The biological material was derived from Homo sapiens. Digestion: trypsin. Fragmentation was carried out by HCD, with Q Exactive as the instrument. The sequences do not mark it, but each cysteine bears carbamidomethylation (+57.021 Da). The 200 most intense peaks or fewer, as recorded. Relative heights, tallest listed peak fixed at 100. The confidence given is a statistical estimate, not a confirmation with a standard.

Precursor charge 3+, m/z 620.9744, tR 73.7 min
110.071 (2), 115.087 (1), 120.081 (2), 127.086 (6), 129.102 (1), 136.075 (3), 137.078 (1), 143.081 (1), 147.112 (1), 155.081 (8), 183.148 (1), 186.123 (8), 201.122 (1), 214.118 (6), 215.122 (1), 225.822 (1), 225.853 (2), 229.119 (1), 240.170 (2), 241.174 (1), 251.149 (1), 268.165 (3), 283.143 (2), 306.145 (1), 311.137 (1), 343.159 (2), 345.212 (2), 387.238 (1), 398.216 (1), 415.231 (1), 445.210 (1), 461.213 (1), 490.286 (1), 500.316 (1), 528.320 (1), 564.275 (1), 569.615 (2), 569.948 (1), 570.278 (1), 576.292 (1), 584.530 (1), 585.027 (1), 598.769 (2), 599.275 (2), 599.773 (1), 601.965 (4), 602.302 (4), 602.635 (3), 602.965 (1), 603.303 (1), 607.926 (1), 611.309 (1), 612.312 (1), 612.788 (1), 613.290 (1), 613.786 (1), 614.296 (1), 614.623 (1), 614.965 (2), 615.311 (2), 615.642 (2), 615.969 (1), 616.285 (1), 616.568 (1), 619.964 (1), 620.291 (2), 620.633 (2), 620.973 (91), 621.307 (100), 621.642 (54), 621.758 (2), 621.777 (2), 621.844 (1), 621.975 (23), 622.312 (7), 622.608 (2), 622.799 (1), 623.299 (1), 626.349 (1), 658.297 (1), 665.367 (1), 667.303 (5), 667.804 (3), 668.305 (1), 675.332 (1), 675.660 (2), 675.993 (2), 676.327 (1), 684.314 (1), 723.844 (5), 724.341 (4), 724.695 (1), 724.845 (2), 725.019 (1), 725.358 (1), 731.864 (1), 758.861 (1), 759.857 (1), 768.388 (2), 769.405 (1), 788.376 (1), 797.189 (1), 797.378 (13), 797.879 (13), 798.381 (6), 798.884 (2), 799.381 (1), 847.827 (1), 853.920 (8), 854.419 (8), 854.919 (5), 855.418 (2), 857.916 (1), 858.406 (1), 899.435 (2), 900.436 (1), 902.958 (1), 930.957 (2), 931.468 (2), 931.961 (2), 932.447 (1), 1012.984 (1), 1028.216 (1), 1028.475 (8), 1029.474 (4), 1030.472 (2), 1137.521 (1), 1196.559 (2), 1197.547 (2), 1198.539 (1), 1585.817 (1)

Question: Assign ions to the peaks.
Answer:
147.112 → y1 +K
345.212 → y3 +PT
611.309 → y5 +HE
1196.559 → y10
598.769 → y10²⁺
667.303 → y11²⁺ +H
723.844 → y12²⁺ +I
797.378 → y13²⁺ +F
853.920 → y14²⁺ +I
569.615 → y14³⁺
601.965 → y15³⁺ +P
155.081 → b2 +GP
268.165 → b3 +I
415.231 → b4 +F
528.320 → b5 +I
665.367 → b6 +H
758.861 → b13²⁺
857.916 → b15²⁺ +PT
129.102 → y1-H2O
229.119 → y4-NH3²⁺
658.297 → y11-H2O²⁺
788.376 → y13-H2O²⁺
127.086 → a2
240.170 → a3
387.238 → a4
614.965 → prec-H2O³⁺
615.311 → prec-NH3³⁺
620.973 → prec³⁺
930.957 → prec²⁺
251.149 → IH internal
398.216 → FIH internal
110.071 → immonium H
120.081 → immonium F
241.174 → a3 iso1
569.948 → y14³⁺ iso1
570.278 → y14³⁺ iso2
599.275 → y10²⁺ iso1
599.773 → y10²⁺ iso2
602.302 → y15³⁺ iso1
602.635 → y15³⁺ iso2
602.965 → y15³⁺ iso3
615.642 → prec-NH3³⁺ iso1
621.307 → prec³⁺ iso1
621.642 → prec³⁺ iso2
667.804 → y11²⁺ iso1
668.305 → y11²⁺ iso2
724.341 → y12²⁺ iso1
724.845 → y12²⁺ iso2
797.879 → y13²⁺ iso1
798.381 → y13²⁺ iso2
798.884 → y13²⁺ iso3
854.419 → y14²⁺ iso1
854.919 → y14²⁺ iso2
855.418 → y14²⁺ iso3

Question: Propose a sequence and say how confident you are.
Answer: GPIFIHPEETEHEPTK
Match probability: 99%
Competing matches: n/a